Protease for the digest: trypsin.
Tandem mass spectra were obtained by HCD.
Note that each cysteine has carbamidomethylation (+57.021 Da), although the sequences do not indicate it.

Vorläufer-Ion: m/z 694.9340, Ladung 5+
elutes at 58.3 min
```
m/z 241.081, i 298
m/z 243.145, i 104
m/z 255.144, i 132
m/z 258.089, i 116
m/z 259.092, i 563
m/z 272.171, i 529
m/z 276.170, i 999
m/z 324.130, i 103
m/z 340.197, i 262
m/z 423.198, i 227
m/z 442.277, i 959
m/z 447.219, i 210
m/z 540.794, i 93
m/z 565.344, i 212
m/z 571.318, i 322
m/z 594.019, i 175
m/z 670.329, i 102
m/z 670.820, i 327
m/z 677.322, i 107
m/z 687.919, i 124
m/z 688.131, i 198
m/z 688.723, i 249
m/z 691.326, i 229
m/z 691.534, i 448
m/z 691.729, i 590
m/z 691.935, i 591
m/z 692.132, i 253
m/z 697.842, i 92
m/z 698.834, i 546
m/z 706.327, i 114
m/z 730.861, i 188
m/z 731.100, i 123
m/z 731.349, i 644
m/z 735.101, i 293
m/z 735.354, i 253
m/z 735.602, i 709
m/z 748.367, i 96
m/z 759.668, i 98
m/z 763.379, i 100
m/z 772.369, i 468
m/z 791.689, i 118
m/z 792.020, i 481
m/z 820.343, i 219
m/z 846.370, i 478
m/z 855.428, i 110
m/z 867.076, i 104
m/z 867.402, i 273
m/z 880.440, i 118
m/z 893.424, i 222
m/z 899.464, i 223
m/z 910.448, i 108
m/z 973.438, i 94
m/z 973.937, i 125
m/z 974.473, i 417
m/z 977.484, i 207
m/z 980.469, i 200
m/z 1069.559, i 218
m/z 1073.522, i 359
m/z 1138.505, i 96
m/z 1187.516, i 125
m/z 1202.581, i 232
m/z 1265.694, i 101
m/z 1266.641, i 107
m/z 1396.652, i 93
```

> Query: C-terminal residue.
R, that is, arginine.

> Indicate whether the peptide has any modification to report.
None to report.

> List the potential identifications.
EEFKPNKPKPCGLCNQFGHEVKDCEGLPR
Confidence: 99%

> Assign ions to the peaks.
241.081 b2-H2O | 243.145 int(NK) | 255.144 y2-NH3 | 258.089 int(PC) | 259.092 b2 | 272.171 y2 | 276.170 int(FK) | 324.130 int(GHE) | 340.197 int(KPN) | 423.198 int(GHEV) | 442.277 y4 | 447.219 y11(3+) | 540.794 b9-H2O(2+) | 565.344 int(PNKPK) | 571.318 y5 | 670.329 y11(2+) | 691.326 precursor-H2O(5+) | 691.534 precursor-NH3(5+) | 691.729 precursor-NH3(5+)+i | 691.935 precursor-NH3(5+)+2i | 692.132 precursor-NH3(5+)+3i | 697.842 b12-H2O(2+) | 698.834 y12(2+) | 731.349 y6 | 772.369 y13(2+) | 791.689 y20(3+) | 846.370 y7 | 855.428 b7-H2O | 893.424 y15(2+) | 973.438 y16(2+) | 973.937 y16(2+)+i | 974.473 y8 | 1138.505 y19(2+) | 1202.581 y10 | 1396.652 y12